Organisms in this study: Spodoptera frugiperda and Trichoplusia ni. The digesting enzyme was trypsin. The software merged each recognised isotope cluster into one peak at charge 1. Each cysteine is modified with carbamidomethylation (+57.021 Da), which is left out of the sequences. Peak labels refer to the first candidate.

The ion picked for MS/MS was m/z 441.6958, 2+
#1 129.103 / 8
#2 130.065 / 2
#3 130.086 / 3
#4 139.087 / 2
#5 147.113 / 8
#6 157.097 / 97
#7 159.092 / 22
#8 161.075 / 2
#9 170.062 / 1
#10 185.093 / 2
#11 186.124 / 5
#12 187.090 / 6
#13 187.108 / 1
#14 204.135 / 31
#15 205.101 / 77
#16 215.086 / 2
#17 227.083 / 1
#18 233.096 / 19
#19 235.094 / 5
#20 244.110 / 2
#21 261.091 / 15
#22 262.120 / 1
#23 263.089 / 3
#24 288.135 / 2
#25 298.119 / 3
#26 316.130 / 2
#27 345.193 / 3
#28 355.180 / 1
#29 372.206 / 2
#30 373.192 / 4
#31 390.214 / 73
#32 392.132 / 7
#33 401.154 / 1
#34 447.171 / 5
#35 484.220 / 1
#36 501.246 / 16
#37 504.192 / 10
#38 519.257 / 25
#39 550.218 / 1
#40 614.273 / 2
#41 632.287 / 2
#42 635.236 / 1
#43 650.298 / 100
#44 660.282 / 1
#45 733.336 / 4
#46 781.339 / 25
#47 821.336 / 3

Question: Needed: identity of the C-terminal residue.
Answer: Lysine [K].

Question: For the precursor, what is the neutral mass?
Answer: (m/z − 1.00728) × 2 = 881.377 Da.

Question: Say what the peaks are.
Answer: 129.103 (y1-H2O), 130.086 (y1-NH3), 147.113 (y1), 159.092 (immonium W), 186.124 (y2-H2O), 187.108 (y2-NH3), 204.135 (y2), 205.101 (a2), 215.086 (b2-H2O), 233.096 (b2), 235.094 (internal MM-CO), 244.110 (internal WG), 261.091 (internal ME), 263.089 (internal MM), 288.135 (internal EW-CO), 298.119 (internal EW-H2O), 316.130 (internal EW), 372.206 (y3-H2O), 390.214 (y3), 392.132 (internal MME), 447.171 (internal MEW), 501.246 (y4-H2O), 504.192 (internal MEWG), 519.257 (y4), 632.287 (y5-H2O), 650.298 (y5), 781.339 (y6)

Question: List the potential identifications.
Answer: TMMEWGK
P(correct): 99%

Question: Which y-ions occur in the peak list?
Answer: y1, y2, y3, y4, y5 and y6.

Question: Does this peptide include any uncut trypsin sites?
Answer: Count: 0.